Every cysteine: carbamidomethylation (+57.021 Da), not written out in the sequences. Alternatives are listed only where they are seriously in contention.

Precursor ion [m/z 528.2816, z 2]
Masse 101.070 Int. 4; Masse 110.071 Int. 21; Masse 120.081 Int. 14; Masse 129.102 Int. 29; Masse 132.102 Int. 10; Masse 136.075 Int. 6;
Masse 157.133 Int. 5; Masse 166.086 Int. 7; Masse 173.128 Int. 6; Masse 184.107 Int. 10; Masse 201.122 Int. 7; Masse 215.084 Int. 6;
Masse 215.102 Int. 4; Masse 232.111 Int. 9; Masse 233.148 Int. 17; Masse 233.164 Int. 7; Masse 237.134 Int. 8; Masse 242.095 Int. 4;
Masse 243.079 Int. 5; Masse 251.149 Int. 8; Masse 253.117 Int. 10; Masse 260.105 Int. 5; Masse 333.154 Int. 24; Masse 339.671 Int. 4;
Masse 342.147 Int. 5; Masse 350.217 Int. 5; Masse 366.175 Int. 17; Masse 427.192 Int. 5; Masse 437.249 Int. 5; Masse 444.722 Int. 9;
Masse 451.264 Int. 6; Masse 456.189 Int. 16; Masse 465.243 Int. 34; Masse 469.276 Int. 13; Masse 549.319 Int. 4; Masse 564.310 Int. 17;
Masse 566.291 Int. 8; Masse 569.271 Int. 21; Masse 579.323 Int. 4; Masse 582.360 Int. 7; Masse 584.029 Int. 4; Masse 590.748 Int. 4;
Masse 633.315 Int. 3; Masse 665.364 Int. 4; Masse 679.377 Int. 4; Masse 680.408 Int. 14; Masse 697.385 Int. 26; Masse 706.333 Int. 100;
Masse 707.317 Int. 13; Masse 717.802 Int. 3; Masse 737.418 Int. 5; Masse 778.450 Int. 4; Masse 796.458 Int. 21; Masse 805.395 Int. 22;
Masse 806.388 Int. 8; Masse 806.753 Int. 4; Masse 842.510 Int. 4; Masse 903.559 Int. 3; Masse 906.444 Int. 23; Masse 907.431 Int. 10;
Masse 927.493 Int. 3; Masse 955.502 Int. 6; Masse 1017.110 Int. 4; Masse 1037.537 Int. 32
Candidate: QMVDIHVTL, probability 99%
Elemental formula: C46H78N12O14S; Monoisotopic mass: 1054.5481 Da; Source protein: Transmembrane protein 169 (TMEM169, Q96HH4); Precursor neutral mass: 1054.549 Da
Peak identities: 132.102 = y1 +L | 233.148 = y2 +T | 469.276 = y4 +HV | 582.360 = y5 +I | 697.385 = y6 +D | 796.458 = y7 +V | 927.493 = y8 +M | 260.105 = b2 +QM | 451.264 = y4-H2O | 679.377 = y6-H2O | 778.450 = y7-H2O | 242.095 = b2-H2O | 243.079 = b2-NH3 | 342.147 = b3-NH3 | 456.189 = b4-H2O | 569.271 = b5-H2O | 706.333 = b6-H2O | 707.317 = b6-NH3 | 805.395 = b7-H2O | 806.388 = b7-NH3 | 906.444 = b8-H2O | 907.431 = b8-NH3 | 101.070 = a1 | 232.111 = a2 | 173.128 = internal-VT-CO | 201.122 = internal-VT | 215.102 = internal-VD | 237.134 = internal-HV | 251.149 = internal-IH | 350.217 = internal-IHV | 366.175 = internal-DIH | 465.243 = internal-VDIH | 110.071 = imm(H)

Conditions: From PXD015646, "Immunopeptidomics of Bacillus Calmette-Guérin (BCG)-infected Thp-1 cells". No digest: the peptides were measured without adding a protease. Instrument of acquisition: Orbitrap Fusion Lumos.